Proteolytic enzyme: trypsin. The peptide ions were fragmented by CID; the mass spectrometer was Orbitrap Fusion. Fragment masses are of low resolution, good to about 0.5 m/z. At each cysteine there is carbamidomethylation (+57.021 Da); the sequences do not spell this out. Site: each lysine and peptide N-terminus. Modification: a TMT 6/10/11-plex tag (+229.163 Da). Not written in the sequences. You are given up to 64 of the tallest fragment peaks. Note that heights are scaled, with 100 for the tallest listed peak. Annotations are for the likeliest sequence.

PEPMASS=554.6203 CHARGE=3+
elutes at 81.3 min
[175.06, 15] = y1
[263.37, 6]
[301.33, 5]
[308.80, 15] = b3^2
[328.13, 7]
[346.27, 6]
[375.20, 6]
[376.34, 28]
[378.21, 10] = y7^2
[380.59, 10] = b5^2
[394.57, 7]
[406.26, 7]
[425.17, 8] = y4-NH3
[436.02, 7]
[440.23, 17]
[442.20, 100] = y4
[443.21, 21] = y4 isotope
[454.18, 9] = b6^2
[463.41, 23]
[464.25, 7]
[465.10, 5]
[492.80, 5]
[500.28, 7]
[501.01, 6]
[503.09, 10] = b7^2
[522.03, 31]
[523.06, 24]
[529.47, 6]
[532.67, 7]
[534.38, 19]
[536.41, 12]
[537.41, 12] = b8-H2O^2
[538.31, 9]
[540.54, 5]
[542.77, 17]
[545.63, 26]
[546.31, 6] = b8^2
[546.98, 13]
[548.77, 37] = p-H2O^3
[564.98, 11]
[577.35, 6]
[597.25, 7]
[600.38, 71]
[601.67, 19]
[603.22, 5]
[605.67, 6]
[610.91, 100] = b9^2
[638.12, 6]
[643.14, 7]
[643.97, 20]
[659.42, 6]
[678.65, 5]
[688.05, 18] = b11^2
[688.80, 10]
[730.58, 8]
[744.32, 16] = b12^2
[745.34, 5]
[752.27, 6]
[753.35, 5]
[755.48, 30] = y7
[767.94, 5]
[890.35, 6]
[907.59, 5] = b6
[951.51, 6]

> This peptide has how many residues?
Residues: 13.

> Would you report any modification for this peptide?
None to report.

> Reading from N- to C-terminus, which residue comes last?
Residue: arginine (R).

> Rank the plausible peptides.
DRDGSFPSEPGLR, 99%

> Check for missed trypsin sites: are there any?
The missed-cleavage count is 1, with no cut after R2.

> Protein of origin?
Cdc42 effector protein 1 (CDC42EP1, Q00587), residues 176 to 188.

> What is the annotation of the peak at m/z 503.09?
The annotation at m/z 503.09 is b7^2, which stands for the first 7 residues (DRDGSFP), charge 2+.